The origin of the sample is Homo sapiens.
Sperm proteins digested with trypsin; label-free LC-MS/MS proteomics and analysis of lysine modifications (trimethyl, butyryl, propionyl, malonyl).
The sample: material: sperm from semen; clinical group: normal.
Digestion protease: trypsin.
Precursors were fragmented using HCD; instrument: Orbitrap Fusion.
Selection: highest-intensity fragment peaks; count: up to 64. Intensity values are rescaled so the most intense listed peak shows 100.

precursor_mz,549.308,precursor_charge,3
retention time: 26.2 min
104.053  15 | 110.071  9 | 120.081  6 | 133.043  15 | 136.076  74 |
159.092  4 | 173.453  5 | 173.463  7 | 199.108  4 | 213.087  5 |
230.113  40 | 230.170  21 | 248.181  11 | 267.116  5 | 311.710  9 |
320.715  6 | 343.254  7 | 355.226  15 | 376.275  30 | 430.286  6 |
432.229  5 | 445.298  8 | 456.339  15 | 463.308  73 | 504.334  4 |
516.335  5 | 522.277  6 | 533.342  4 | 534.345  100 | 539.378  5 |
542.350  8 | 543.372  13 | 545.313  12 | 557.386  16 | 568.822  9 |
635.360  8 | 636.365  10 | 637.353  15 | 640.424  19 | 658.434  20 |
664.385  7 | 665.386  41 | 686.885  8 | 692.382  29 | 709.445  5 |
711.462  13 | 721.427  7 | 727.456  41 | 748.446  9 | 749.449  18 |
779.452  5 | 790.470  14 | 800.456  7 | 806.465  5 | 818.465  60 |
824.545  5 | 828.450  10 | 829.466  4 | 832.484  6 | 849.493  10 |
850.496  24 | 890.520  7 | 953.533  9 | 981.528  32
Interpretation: (+229.16)-ILTTC(+57.02)YMASK(+229.16)
ID confidence: confident
PTMs: a TMT 6/10/11-plex tag on the N-terminus, carbamidomethylation on C5 and a TMT 6/10/11-plex tag on K10
Formula: C67[13C]8H126N14[15N]2O20S2
Explained intensity: 58%
Cleavages seen: 9 of 9
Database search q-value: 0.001
Measured neutral mass: 1644.902 Da
Assignments:
imm(M): 104.053
imm(C(cam)): 133.043
imm(Y): 136.076
tag ion: 230.170
b1: 343.254
y1: 376.275
y2-H2O: 445.298
b2: 456.339
y2: 463.308
y3-H2O: 516.335
y3: 534.345
b3-H2O: 539.378
b3: 557.386
b4-H2O: 640.424
b4: 658.434
y4: 665.386
a5: 790.470
b5-H2O: 800.456
b5: 818.465
y5: 828.450
a6: 953.533
b6: 981.528